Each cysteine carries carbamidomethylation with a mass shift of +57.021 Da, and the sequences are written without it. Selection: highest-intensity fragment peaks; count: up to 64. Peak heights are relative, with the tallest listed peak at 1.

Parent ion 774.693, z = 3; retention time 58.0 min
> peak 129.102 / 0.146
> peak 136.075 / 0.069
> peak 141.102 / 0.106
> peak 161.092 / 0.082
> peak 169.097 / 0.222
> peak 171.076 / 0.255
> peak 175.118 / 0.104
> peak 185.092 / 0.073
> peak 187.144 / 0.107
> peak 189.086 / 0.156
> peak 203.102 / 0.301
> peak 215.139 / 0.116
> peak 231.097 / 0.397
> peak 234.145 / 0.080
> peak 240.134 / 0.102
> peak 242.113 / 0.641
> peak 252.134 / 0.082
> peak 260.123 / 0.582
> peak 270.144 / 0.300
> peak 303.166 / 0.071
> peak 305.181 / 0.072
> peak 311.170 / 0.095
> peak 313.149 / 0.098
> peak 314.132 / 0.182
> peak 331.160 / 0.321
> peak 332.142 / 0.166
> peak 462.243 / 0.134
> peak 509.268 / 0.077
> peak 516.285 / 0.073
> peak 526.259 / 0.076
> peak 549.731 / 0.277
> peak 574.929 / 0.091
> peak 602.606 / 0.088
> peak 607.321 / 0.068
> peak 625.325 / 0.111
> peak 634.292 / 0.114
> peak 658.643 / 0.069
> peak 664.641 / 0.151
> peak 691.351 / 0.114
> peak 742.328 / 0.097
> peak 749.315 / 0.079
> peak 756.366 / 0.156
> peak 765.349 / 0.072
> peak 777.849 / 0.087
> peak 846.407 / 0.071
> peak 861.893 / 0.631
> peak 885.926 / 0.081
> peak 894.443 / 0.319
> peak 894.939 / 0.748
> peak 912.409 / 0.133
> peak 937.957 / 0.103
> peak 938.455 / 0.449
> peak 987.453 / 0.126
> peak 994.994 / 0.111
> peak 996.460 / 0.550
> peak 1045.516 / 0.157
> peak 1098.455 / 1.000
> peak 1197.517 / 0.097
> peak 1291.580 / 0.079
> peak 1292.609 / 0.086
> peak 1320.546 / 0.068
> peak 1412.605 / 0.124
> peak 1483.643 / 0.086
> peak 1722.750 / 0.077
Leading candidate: TSAAPATPAAAGSAVPHDDGDTWR
Confidence: 0.99
Formula: C98H148N30O36 | Intensity explained: 57% | Bonds covered: 14 of 23 | Protein match: C2H2-type domain-containing protein (Mp_6g03870, A0AAF6BNA2) | Residues: 655-678 | Protein's organism: Marchantia polymorpha | Neutral mass: 2321.057 Da | Residues whose order the peaks leave open: T1-S2, P5-A6, P8-A9, G12-A14, P16-D18, G20-D21, T22-W23
Labelled peaks: AP-CO internal 141.102; a2 161.092; AP internal 169.097; b2-H2O 171.076; y1 175.118; b2 189.086; AAP internal 240.134; b3-H2O 242.113; PAT-H2O internal 252.134; b3 260.123; PAT internal 270.144; a4 303.166; AAPA internal 311.170; b4-H2O 313.149; b4 331.160; y3 462.243; PATPAA internal 509.268; y9²⁺ 549.731; y5 634.292; y14²⁺ 742.328; y6 749.315; y15²⁺ 777.849; y17²⁺ 861.893; y18²⁺ 912.409; y20-H2O²⁺ 987.453; y20²⁺ 996.460; y9 1098.455; y10 1197.517; y13 1412.605; y14 1483.643

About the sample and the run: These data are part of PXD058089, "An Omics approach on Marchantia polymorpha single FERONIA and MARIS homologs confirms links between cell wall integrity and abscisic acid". The sample originates from Marchantia polymorpha. Experimental condition: run type: fraction series; material: thallus with rhizoids; pooled conditions: Tak-1, Tak-2, Mpfer-1, Mpmri-1; extract: strong cation exchange fractionation; fraction: SCX fraction 5. For digestion, trypsin was used. Recorded with HCD fragmentation (instrument: Q Exactive Plus).